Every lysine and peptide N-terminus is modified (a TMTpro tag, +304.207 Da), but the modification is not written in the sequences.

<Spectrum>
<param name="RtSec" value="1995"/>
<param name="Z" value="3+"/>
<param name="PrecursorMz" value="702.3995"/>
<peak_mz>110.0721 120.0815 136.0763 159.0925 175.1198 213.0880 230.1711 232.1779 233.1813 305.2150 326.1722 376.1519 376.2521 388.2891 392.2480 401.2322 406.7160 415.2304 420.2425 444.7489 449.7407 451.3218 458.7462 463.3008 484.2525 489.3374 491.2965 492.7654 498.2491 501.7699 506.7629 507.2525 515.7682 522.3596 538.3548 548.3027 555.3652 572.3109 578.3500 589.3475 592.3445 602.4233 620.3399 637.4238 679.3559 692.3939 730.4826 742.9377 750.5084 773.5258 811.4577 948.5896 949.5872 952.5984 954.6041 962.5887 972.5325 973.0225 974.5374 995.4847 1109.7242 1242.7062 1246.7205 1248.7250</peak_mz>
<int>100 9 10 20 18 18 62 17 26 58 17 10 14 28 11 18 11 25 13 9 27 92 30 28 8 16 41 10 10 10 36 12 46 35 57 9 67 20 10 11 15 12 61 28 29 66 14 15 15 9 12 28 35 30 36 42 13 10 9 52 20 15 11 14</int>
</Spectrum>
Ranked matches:
#1 SVSNHSNLPDIVSK [90%]
Elemental formula: C79[13C]14H155N21[15N]4O29
Calculated monoisotopic mass: 2104.1774 Da
Bonds covered: 11 of 13
Protein: N-alpha-acetyltransferase 16, NatA auxiliary subunit (Naa16, Q9DBB4)
Organism: Mus musculus
Measured neutral mass: 2104.177 Da
Annotation: 110.07 immonium H; 451.32 y1; 692.39 b4; 305.22 whole tag; 538.35 y2; 515.77 b7 2+; 962.59 y6; 506.76 b7-H2O 2+; 458.75 b6 2+; 637.42 y3; 449.74 b6-H2O 2+; 415.23 b5 2+; 572.31 b8 2+; 326.17 int LPD; 750.51 y4; 507.25 b7-NH3 2+; 392.25 b1; 406.72 b5-NH3 2+; 578.35 b3

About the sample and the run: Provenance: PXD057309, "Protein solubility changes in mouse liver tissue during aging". The sample was taken from Mus musculus. Sample details: run type: fraction series; material: liver; fraction: 48. Protease for the digest: trypsin. Instrument and fragmentation method: Orbitrap Exploris 480, HCD.